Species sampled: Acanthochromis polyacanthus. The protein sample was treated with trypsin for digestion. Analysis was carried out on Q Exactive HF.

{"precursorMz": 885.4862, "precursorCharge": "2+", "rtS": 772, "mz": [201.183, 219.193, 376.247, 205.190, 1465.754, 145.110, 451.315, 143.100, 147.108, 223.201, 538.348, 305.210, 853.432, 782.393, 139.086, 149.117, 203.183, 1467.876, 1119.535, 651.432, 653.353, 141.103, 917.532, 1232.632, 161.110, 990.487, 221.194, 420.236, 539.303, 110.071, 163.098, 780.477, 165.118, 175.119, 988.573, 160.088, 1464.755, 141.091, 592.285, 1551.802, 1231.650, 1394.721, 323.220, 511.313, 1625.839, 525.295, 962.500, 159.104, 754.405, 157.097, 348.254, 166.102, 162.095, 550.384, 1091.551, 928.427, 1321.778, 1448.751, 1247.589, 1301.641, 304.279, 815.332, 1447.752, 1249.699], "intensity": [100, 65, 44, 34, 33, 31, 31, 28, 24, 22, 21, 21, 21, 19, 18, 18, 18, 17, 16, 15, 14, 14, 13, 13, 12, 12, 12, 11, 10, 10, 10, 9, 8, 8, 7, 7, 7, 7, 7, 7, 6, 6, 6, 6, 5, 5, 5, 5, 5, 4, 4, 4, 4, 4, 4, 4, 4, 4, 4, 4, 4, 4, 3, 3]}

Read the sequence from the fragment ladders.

A neutral mass of 1768.958 Da follows from the precursor at m/z 885.4862 with charge 2+.

y ladder, starting at 19.018 for water plus a proton, read from the C-terminus:
y1 451.315: +432.297 = K(+304.21)
y2 538.348: +87.033 = S
y3 651.432: +113.084 = L/I
y4 780.477: +129.045 = E
y5 917.532: +137.055 = H
y6 988.573: +71.041 = A
y8 1231.650: +243.077 = a gap that fits D + Q, or E + N (order open)
y9 1394.721: +163.071 = Y
How far from the last y ion to MH+? 375.24 = A with the terminal +304.21

Starting from a proton (1.007), the b series reads from the N-terminus:
b1 376.247: +375.240 = A with the terminal +304.21
b2 539.303: +163.056 = Y
b3 653.353: +114.050 = N
b4 782.393: +129.040 = E
b5 853.432: +71.039 = A
b6 990.487: +137.055 = H
b7 1119.535: +129.048 = E
b8 1232.632: +113.097 = L/I
MH+ minus water minus the last b ion: 519.32 = a gap that fits K(+304.21) + S (order open)

The peptide in the match is (itraq8)-AYNEAHEISK(itraq8), at 1768.957 Da by calculation. The masses do not tell L from I, so that choice is not read from the ladders.

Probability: 99%
Interpreted peaks:
y1 451.315
y2 538.348
y3 651.432
y4 780.477
y5 917.532
y6 988.573
y8 1231.650
y9 1394.721
b1 376.247
b2 539.303
b3 653.353
b4 782.393
b5 853.432
b6 990.487
b7 1119.535
b8 1232.632
b9-H2O 1301.641
a1 348.254
a2 511.313
a4 754.405
a6 962.500
imm. H 110.071
intact tag 305.210